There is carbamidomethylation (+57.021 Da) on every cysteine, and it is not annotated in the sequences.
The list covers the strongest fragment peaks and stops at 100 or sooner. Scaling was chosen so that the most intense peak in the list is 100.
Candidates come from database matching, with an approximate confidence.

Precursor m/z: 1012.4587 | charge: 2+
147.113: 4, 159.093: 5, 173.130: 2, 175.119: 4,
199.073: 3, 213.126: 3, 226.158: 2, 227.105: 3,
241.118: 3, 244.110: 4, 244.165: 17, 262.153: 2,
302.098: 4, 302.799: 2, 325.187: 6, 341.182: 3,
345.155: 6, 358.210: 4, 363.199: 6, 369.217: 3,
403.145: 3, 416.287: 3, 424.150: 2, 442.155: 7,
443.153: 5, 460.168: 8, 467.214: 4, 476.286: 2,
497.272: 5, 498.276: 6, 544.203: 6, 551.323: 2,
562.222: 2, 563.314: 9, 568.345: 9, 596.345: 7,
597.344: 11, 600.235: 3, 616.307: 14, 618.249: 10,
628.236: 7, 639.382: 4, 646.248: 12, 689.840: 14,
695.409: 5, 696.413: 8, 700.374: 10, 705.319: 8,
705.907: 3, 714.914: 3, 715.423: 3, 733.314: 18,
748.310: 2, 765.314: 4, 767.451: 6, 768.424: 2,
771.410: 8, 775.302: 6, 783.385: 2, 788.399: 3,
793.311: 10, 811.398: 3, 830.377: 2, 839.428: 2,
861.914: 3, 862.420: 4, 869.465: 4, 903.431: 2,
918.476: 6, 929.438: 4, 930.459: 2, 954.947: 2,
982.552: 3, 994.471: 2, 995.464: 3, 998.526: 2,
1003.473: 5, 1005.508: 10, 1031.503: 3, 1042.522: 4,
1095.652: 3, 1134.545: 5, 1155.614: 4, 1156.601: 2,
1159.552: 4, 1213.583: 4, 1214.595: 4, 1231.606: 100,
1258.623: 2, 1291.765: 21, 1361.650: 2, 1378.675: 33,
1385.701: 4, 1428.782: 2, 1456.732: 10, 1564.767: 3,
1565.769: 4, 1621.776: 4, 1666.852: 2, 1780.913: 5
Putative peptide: DGETGWFPESFAHSITSR
Est. probability: 99%
Next best: none close
Modified residues: none
Mass error: -2.1 ppm
Cleavages seen: 16 of 17
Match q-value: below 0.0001
Organism: Mus musculus
Measured neutral mass: 2022.903 Da
Order not shown by the fragments: G2-E3
Ion assignments:
imm(W): 159.093
y_1+: 175.119
int(PE): 227.105
int(GW): 244.110
y_2+: 262.153
b_3+: 302.098
int(TGW): 345.155
y_3+: 363.199
b_4+: 403.145
b_5-H2O+: 442.155
b_5+: 460.168
y_4+: 476.286
y_5+: 563.314
y_11++: 616.307
a_6+: 618.249
b_6-H2O+: 628.236
b_6+: 646.248
y_12++: 689.840
y_6+: 700.374
y_7+: 771.410
b_7-H2O+: 775.302
b_7+: 793.311
y_14++: 811.398
y_15++: 861.914
y_15++ isotope: 862.420
y_8+: 918.476
y_17++: 954.947
y_9+: 1005.508
y_10+: 1134.545
y_11+: 1231.606
y_12-NH3+: 1361.650
y_12+: 1378.675
y_13+: 1564.767
y_13+ isotope: 1565.769
y_14+: 1621.776
Probably mixed in: TVEDYQTLNKDIETQVQQDGLWEAGR (3+), giving y_7+ 788.399, y_8+ 903.431, y_10+ 1159.552, y_11+ 1258.623

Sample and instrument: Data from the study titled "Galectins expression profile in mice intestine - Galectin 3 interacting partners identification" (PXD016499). Species of origin: Mus musculus. Sample details: strain: C57BL/6; material: jejunum enterocytes. The protein sample was treated with trypsin for digestion. Which fragmentation method? HCD.